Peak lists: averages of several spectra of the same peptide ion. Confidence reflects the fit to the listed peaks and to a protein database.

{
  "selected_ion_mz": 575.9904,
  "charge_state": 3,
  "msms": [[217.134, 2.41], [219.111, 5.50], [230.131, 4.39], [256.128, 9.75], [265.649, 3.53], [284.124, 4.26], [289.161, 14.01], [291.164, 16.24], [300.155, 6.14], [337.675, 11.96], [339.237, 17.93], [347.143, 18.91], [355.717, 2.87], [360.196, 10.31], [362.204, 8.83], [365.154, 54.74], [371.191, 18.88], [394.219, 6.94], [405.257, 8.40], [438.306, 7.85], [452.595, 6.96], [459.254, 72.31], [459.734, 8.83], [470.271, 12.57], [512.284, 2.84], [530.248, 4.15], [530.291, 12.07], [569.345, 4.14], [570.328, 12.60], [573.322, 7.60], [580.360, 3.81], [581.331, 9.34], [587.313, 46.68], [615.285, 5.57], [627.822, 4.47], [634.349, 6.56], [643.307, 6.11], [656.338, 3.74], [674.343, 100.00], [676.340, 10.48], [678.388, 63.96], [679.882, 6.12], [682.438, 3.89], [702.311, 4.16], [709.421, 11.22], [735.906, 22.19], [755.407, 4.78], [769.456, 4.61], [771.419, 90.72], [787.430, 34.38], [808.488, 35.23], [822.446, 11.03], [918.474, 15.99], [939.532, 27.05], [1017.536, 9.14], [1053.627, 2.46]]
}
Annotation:
mz,ion
291.16,y3
362.20,y4
459.25,y5
230.13,y5(2+)
530.29,y6
265.65,y6(2+)
587.31,y7
674.34,y8
337.68,y8(2+)
787.43,y9
394.22,y9(2+)
918.47,y10
459.73,y10(2+)
1017.54,y11
573.32,y12(2+)
678.39,y14(2+)
735.91,y15(2+)
771.42,y16(2+)
371.19,b4
581.33,b6
709.42,b7
808.49,b8
939.53,b9
470.27,b9(2+)
570.33,b11(2+)
634.35,b13(2+)
512.28,y6-H2O
656.34,y8-H2O
256.13,internal PAS
284.12,internal ADP
300.16,internal LAD
339.24,internal PLK
438.31,internal PLKV
569.35,internal PLKVM
682.44,internal PLKVMI
Leading candidate: ALADPLKVMISGAPASGK
Confidence: confident, 99%
Not ruled out: none in contention
Formula: C76H132N20O23S
Calculated monoisotopic mass: 1724.9495 Da
Source protein: Adenylate kinase, chloroplastic (ADK1, P43188)
Position in protein: 1-18
Species: Zea mays
Order not shown by the fragments: A1-L2, P5-L6, S16-K18

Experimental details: Species sampled: Zea mays. Fragmentation = CID.